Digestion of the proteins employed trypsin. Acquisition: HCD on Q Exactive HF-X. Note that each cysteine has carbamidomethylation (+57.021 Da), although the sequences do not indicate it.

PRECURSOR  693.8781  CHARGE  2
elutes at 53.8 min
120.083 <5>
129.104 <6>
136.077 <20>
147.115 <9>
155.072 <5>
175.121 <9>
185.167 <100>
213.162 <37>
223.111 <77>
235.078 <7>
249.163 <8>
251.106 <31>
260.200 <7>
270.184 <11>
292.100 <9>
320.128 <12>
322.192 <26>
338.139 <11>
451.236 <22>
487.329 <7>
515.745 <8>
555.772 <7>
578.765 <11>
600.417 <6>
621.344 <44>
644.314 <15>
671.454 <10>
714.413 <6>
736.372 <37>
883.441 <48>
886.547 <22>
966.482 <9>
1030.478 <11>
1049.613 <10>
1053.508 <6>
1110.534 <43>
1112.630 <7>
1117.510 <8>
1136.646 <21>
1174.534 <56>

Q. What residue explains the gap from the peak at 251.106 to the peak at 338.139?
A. Between the peaks lies a gap of 87.033, matching serine (S), for which the residue mass is 87.032.

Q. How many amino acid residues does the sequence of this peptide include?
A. 12 residues.

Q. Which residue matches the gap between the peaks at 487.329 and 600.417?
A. With a residue mass of 113.084, leucine or isoleucine (L/I) matches the gap of 113.088.

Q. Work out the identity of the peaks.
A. 129.104: y1-H2O, 136.077: immonium Y, 147.115: y1, 223.111: a2, 251.106: b2, 260.200: y2, 320.128: b3-H2O, 338.139: b3, 487.329: y4, 600.417: y5, 671.454: y6, 886.547: y8, 1049.613: y9, 1110.534: b10-NH3, 1136.646: y10

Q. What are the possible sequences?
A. SYSYSQALNILK [high, 99%]
Probable co-eluting peptide: VLGSM[Oxidation]FDGIEFR [z=2] - 175.121: y1, 213.162: b2, 270.184: b3, 322.192: y2, 451.236: y3, 621.344: y5, 736.372: y6, 883.441: y7, 1030.478: y8, 1117.510: y9, 1174.534: y10